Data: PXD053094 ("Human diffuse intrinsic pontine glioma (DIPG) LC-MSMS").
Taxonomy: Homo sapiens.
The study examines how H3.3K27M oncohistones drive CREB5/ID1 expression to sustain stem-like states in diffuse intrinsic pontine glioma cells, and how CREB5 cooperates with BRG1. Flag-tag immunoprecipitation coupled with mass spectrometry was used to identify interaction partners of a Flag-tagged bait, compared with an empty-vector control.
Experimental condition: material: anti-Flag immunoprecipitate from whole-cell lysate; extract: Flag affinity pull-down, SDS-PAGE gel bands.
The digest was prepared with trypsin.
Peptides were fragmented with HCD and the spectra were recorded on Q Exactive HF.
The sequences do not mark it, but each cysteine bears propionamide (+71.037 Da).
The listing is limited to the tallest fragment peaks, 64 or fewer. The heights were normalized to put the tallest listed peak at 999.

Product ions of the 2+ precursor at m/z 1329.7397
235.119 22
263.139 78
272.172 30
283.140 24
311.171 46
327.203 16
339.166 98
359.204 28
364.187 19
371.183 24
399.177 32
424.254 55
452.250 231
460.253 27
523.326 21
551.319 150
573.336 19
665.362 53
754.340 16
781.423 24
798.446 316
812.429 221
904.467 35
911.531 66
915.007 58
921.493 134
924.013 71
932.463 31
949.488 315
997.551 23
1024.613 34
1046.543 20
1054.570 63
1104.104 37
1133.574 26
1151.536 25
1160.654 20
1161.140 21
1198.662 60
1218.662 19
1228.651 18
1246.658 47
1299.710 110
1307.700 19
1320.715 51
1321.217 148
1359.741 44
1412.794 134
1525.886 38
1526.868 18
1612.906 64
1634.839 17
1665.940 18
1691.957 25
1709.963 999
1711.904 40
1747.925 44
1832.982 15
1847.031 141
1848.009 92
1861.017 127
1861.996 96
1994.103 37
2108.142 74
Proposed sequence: [Gln->pyro-Glu]-QGGLLVNFHPSILTCLLPQLTSPR (highly likely, 90%)
Modified residues: cyclisation to pyroglutamate on the N-terminus
Molecular formula: C121H196N32O33S
Theoretical neutral mass: 2657.4363 Da
Precursor error: +10.7 ppm
Explained intensity: 89%
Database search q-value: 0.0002
Protein match: Cullin-associated NEDD8-dissociated protein 1 (CAND1, Q86VP6)
Matched peaks: 235.12: internal-HP, 272.17: y2, 311.17: a4, 327.20: internal-LVN, 339.17: b4, 359.20: y3, 399.18: internal-NFH, 424.25: a5, 452.25: b5, 460.25: y4, 523.33: a6, 551.32: b6, 573.34: y5, 665.36: b7, 781.42: y7-NH3, 798.45: y7, 812.43: b8, 911.53: y8, 915.01: y16-H2O++, 921.49: a9, 924.01: y16++, 932.46: b9-NH3, 949.49: b9, 997.55: y17++, 1024.61: y9, 1046.54: b10, 1054.57: y18++, 1104.10: y19++, 1133.57: b11, 1160.65: y20++, 1198.66: y10, 1218.66: a12, 1228.65: b12-H2O, 1246.66: b12, 1299.71: y11, 1320.72: parent-H2O++, 1321.22: parent-NH3++, 1359.74: b13, 1412.79: y12, 1525.89: y13, 1612.91: y14, 1634.84: b15, 1691.96: y15-H2O, 1709.96: y15, 1747.93: b16, 1847.03: y16, 1861.02: b17, 1994.10: y17, 2108.14: y18